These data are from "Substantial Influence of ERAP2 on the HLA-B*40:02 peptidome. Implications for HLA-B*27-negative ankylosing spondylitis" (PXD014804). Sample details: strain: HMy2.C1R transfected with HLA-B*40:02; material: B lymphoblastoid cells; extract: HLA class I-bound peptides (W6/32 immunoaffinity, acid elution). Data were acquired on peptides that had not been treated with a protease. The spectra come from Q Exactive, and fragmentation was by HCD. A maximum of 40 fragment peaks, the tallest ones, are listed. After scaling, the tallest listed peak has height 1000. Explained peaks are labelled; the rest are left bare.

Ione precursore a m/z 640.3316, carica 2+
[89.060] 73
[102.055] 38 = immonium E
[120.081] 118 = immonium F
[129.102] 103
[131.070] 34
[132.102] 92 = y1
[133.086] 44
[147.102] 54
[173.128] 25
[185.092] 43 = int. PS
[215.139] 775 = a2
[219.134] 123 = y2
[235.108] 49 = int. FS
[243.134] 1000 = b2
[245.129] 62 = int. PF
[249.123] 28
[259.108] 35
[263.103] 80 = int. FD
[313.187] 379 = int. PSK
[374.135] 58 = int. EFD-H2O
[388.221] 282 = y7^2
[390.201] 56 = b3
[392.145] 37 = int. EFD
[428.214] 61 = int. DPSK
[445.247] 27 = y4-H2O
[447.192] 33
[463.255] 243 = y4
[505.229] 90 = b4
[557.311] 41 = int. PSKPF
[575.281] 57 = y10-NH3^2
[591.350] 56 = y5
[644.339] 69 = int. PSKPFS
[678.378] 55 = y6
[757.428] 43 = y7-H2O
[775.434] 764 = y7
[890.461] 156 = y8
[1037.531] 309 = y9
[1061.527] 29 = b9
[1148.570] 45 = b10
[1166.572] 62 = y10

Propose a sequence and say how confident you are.
IEFDPSKPFSL
Reliability: 99%
Other possibilities: none found

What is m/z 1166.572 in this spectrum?
Ion y10 is the peak at m/z 1166.572: the last 10 residues (EFDPSKPFSL), charge 1+.